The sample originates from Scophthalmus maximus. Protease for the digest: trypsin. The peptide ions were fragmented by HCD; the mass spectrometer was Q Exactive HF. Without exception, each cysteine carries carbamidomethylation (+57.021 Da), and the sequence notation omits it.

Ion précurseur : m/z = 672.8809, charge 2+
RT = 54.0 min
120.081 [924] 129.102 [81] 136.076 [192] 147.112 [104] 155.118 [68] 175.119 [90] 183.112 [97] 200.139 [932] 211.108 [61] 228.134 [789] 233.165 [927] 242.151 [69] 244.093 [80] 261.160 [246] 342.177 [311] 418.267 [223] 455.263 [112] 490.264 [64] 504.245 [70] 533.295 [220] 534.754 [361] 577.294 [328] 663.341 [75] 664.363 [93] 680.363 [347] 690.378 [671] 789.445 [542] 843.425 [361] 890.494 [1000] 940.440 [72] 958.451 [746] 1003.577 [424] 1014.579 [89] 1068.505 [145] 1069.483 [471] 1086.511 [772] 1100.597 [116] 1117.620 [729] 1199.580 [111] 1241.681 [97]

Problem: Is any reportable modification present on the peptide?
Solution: No modification to report.

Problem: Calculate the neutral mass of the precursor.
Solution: That works out to 1343.747 Da: (m/z − 1.00728) × 2.

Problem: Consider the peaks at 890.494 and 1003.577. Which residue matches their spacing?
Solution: The two peaks differ by 113.083; this matches leucine or isoleucine (L/I), residue mass 113.084.

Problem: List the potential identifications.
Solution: NLNLTVLSEVSR (99%)

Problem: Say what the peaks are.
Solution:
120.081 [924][none] 129.102 [81][none] 136.076 [192][none] 147.112 [104][none] 155.118 [68][none] 175.119 [90][y1] 183.112 [97][none] 200.139 [932][a2] 211.108 [61][b2-17] 228.134 [789][b2] 233.165 [927][none] 242.151 [69][none] 244.093 [80][none] 261.160 [246][none] 342.177 [311][b3] 418.267 [223][none] 455.263 [112][b4] 490.264 [64][y4] 504.245 [70][none] 533.295 [220][none] 534.754 [361][none] 577.294 [328][y5] 663.341 [75][none] 664.363 [93][prec-17^2] 680.363 [347][none] 690.378 [671][y6] 789.445 [542][y7] 843.425 [361][none] 890.494 [1000][y8] 940.440 [72][none] 958.451 [746][none] 1003.577 [424][y9] 1014.579 [89][none] 1068.505 [145][none] 1069.483 [471][none] 1086.511 [772][none] 1100.597 [116][y10-17] 1117.620 [729][y10] 1199.580 [111][none] 1241.681 [97][none]
Further peaks fit a co-eluting peptide: FLQDYFDGTLK (2+, m/z 673.83): 147.11 is y1 | 261.16 is b2 | 418.27 is y4 | 504.25 is b4 | 533.30 is y5 | 680.36 is y6 | 843.43 is y7 | 958.45 is y8 | 1086.51 is y9